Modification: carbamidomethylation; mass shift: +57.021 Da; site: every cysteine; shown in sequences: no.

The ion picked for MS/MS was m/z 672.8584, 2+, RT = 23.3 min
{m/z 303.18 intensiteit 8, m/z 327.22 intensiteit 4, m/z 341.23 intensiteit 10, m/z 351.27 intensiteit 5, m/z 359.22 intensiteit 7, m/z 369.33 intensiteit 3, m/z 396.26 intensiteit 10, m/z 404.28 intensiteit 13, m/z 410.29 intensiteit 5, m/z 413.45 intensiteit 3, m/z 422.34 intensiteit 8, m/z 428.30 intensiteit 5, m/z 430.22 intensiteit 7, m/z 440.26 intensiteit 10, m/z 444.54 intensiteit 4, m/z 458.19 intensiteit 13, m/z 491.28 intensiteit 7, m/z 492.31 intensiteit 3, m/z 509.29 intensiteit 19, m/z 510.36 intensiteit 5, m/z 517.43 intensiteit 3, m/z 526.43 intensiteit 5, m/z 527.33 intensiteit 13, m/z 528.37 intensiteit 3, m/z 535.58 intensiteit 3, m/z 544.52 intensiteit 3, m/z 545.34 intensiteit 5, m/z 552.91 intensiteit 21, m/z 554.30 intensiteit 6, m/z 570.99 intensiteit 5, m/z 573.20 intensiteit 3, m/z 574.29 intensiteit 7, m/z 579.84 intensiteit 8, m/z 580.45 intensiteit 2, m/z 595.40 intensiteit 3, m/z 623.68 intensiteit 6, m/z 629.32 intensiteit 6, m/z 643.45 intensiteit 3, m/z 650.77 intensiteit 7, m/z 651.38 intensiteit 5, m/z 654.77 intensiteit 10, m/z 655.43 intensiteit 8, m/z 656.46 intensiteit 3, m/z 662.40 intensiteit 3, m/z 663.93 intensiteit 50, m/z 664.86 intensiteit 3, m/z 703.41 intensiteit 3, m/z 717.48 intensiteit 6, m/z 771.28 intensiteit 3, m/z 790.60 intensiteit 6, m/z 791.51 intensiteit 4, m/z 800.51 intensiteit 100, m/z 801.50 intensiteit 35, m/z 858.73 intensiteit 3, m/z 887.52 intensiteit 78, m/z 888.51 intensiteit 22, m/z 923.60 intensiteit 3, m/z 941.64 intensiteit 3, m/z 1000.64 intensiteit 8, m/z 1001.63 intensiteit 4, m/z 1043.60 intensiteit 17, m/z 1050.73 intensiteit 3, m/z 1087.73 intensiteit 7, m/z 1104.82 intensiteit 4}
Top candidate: VSASLSPEGIQTR, almost certain
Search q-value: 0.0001
From protein: Uncharacterized protein (Tb05.45E22.590, Q57Z20)
Observed mass: 1343.702 Da
Explained peaks: [(404.28, "y3"), (517.43, "y4"), (703.41, "y6"), (800.51, "y7"), (887.52, "y8"), (1000.64, "y9"), (1087.73, "y10"), (579.84, "y11++"), (458.19, "b5"), (545.34, "b6"), (941.64, "b10"), (327.22, "b4-H2O"), (440.26, "b5-H2O"), (527.33, "b6-H2O"), (923.60, "b10-H2O"), (663.93, "precursor-H2O++"), (528.37, "b6-H2O iso1"), (801.50, "y7 iso1"), (888.51, "y8 iso1"), (1001.63, "y9 iso1")]

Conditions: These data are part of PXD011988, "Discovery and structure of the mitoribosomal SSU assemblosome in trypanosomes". The sample was sourced from Trypanosoma brucei brucei TREU927. Recorded for this sample: strain: TREU927; material: affinity-purified mitoribosomal small subunit assembly intermediate. The protease used was trypsin. Data were collected on LTQ Orbitrap Elite. Expect fragment mass errors of up to 0.5 m/z.